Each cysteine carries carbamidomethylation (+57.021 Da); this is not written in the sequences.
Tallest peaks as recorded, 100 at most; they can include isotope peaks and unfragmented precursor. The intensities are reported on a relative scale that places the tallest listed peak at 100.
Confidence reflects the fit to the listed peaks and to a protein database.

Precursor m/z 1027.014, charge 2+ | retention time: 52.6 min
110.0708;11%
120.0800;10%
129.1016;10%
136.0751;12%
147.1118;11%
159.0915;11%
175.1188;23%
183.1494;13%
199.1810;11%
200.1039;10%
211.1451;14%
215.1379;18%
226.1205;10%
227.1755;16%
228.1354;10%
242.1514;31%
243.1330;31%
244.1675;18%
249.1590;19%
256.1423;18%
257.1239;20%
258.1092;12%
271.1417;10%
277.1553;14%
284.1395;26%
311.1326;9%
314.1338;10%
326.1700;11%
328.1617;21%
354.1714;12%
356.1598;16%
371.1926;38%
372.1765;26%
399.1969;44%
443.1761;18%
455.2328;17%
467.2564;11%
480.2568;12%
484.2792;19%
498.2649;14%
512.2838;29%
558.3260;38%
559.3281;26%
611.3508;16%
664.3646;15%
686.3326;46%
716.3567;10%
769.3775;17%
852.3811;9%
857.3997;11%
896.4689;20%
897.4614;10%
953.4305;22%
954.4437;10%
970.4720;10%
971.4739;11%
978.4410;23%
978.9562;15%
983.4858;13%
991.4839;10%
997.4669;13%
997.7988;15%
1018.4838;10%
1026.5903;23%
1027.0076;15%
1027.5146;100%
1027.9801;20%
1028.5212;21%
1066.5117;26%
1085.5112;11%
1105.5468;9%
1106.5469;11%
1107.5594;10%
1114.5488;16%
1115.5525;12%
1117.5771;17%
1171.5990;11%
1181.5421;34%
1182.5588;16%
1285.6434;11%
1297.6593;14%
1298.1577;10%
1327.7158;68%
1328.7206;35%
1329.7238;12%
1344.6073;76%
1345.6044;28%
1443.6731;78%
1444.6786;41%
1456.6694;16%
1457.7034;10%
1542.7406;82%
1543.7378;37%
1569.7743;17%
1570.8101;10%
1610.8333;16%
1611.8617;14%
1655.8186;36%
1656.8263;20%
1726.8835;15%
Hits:
#1 IQEIIEQ(deam)LDITTSEYEK (confidence 0.80)
#2 none of these (confidence 0.20)
Neutral mass: 2052.013 Da
Peaks accounted for:
* 129.1016 = y1-H2O
* 136.0751 = imm Y
* 147.1118 = y1
* 242.1514 = b2
* 354.1714 = b3-NH3
* 371.1926 = b3
* 467.2564 = b4-NH3
* 484.2792 = b4
* 857.3997 = y7
* 953.4305 = y8-NH3
* 970.4720 = y8
* 971.4739 = y8 isotope
* 1018.4838 = p-NH3^2
* 1066.5117 = b9-NH3
* 1085.5112 = y9
* 1181.5421 = y10-NH3
* 1456.6694 = y12
* 1569.7743 = y13

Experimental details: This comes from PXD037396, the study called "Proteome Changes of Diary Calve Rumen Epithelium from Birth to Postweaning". Sample origin: Bos taurus. Sample details: strain: Holstein; material: rumen epithelium. Proteolysis: trypsin. These are HCD spectra acquired on Q Exactive HF.